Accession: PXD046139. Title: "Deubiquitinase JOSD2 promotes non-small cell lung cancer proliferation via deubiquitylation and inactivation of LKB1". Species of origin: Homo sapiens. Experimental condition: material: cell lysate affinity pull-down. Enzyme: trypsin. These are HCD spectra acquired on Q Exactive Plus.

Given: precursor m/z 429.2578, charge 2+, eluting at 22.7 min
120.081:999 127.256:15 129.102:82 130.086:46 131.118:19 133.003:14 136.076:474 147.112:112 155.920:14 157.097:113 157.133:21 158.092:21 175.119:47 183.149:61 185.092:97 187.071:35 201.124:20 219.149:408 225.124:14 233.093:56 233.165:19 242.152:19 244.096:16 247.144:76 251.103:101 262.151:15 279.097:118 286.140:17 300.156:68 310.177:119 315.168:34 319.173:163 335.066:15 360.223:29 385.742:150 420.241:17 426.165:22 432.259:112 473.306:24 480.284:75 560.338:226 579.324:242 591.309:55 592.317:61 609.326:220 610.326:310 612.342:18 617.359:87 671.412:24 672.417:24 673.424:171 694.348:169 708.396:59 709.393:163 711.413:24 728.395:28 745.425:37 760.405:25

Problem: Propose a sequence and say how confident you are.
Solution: SPISINVK
Chance of being right: 99%
Could also be: none

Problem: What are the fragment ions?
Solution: y5 = 560.338, y6 = 673.424, y7++ = 385.742, a2 = 157.097, y1 = 147.112, b2 = 185.092, y1-H2O = 129.102, b5-H2O = 480.284, y1-NH3 = 130.086, y3 = 360.223, y4 = 473.306

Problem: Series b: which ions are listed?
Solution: b2.

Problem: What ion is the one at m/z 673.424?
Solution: m/z: 673.424 | Ion: y6 | Description: the last 6 residues (ISINVK), charge 1+